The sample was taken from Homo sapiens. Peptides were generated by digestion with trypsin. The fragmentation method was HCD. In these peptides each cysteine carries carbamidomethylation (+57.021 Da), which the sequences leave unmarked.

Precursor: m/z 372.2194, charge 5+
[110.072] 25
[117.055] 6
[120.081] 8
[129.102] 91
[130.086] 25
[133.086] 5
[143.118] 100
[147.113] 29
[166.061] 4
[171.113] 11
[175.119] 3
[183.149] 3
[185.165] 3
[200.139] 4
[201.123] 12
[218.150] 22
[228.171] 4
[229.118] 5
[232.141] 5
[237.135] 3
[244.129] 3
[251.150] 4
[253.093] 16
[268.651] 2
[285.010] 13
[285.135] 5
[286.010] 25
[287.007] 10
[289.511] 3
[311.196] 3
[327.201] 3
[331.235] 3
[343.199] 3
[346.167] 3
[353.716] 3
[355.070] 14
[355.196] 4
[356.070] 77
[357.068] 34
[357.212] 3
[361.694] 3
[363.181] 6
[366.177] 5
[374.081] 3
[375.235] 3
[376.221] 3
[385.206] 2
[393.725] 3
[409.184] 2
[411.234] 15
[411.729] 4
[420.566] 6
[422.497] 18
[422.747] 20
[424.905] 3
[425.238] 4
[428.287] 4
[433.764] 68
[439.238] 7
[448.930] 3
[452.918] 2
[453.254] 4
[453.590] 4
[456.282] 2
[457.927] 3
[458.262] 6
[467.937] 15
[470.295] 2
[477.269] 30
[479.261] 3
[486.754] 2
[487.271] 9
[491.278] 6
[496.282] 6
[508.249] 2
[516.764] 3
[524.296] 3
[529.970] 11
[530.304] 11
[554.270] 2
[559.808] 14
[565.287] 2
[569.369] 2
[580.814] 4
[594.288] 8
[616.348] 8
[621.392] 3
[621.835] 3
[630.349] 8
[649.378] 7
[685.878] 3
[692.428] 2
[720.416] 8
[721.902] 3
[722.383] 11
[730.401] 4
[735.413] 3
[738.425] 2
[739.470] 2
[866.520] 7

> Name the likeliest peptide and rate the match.
GIVKDIIHDPGRGAPLAK
Chance of being right: 99%

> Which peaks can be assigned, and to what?
110.072 -> imm(H), 129.102 -> y1-H2O, 130.086 -> y1-NH3, 143.118 -> a2, 147.113 -> y1, 171.113 -> b2, 200.139 -> y2-H2O, 201.123 -> y2-NH3, 218.150 -> y2, 228.171 -> int VK, 229.118 -> int DI, 244.129 -> int KD, 251.150 -> int IH, 253.093 -> int HD, 289.511 -> y9+++, 331.235 -> y3, 343.199 -> int VKD, 357.212 -> int KDI, 366.177 -> int IHD, 411.234 -> y12+++, 428.287 -> y4, 433.764 -> y9++, 439.238 -> int PGRGA, 448.930 -> y13+++, 453.590 -> b13+++, 456.282 -> int IVKD, 470.295 -> int KDII, 477.269 -> b14+++, 479.261 -> int DIIH, 487.271 -> y14+++, 491.278 -> y10++, 496.282 -> b9++, 529.970 -> y15+++, 530.304 -> y15+++ iso1, 559.808 -> y11++, 616.348 -> y12++, 730.401 -> y14++, 739.470 -> b7, 866.520 -> y9

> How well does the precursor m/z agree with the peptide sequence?
The calculated m/z comes out at 372.2199, for an error of -1.4 ppm.

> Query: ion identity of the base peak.
mz=143.118; ion=a2; description=the first 2 residues (GI), charge 1+, minus CO